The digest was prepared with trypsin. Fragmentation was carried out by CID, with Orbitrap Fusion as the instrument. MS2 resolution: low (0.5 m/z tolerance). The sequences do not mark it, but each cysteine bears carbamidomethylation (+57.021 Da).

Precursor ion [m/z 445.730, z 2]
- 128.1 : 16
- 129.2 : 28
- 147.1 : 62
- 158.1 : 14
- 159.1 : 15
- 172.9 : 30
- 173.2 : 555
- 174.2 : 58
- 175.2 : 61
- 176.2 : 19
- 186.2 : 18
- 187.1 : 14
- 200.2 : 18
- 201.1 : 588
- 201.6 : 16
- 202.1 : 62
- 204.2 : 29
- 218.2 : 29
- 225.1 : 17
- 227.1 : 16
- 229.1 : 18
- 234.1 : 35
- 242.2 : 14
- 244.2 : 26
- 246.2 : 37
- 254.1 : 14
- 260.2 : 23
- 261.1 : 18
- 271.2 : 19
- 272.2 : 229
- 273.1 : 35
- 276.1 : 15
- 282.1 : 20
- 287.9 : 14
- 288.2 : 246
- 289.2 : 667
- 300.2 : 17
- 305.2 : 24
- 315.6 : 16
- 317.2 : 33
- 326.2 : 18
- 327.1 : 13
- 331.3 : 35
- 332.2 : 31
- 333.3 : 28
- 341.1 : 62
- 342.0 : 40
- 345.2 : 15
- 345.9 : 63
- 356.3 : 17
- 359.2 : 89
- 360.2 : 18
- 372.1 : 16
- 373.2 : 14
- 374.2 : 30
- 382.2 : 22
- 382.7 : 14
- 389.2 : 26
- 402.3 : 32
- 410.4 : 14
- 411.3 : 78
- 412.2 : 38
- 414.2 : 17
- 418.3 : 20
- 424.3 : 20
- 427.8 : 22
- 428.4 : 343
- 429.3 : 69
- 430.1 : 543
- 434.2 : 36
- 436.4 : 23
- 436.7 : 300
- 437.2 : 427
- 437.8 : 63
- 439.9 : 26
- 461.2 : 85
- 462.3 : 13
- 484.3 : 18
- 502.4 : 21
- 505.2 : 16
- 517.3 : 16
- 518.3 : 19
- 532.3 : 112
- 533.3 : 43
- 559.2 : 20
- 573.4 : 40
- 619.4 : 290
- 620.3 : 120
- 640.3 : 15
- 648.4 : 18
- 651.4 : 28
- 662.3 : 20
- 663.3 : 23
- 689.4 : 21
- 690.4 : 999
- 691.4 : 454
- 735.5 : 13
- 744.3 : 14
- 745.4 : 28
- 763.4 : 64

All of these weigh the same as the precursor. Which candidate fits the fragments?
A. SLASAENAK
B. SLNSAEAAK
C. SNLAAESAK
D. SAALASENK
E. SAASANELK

Answer: A (SLASAENAK). Matching b and y ions: 15 for A, 11 for B, 12 for C, 7 for D and 10 for E.

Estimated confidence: 0.99
Interpreted peaks: 129.2 is y1-H2O, 147.1 is y1, 173.2 is a2, 201.1 is b2, 218.2 is y2, 244.2 is a3, 272.2 is b3, 332.2 is y3, 341.1 is b4-H2O, 359.2 is b4, 360.2 is b4 isotope, 430.1 is b5, 436.7 is precursor-H2O++, 461.2 is y4, 462.3 is y4 isotope, 532.3 is y5, 533.3 is y5 isotope, 619.4 is y6, 620.3 is y6 isotope, 690.4 is y7, 691.4 is y7 isotope